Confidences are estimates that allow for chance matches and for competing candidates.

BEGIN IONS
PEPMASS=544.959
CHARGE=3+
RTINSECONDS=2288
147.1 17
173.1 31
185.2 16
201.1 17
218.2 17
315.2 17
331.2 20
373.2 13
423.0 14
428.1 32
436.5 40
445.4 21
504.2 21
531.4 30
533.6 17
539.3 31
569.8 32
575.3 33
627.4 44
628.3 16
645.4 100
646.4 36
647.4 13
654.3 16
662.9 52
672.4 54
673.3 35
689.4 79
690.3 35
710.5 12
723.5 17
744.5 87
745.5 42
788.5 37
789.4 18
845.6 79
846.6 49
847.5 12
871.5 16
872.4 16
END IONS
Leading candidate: KEDMANVTVNSLLAK
ID confidence: firm, 99%
Other contenders: nothing close
Elemental formula: C69H121N19O24S
Monoisotopic mass: 1631.8553 Da
Explained intensity: 63%
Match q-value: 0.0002
From protein: YbbR family protein (Ccel_1202, B8I0I4)
Peak annotations: y1 at 147.1, y2 at 218.2, y3 at 331.2, y5 at 531.4, y6 at 645.4, y7 at 744.5, y8 at 845.6, b3 at 373.2, b4 at 504.2, b5 at 575.3, b6 at 689.4, b7 at 788.5, b8^2 at 445.4, y2-NH3 at 201.1, b8-H2O at 871.5, b8-NH3 at 872.4, parent-H2O^3 at 539.3, y6 iso1 at 646.4, b6 iso1 at 690.3, y7 iso1 at 745.5, b7 iso1 at 789.4, y8 iso1 at 846.6

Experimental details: Digestion of the proteins employed trypsin. Instrument: LTQ Orbitrap Elite (fragmentation by HCD). Fragment tolerance: 0.5 m/z.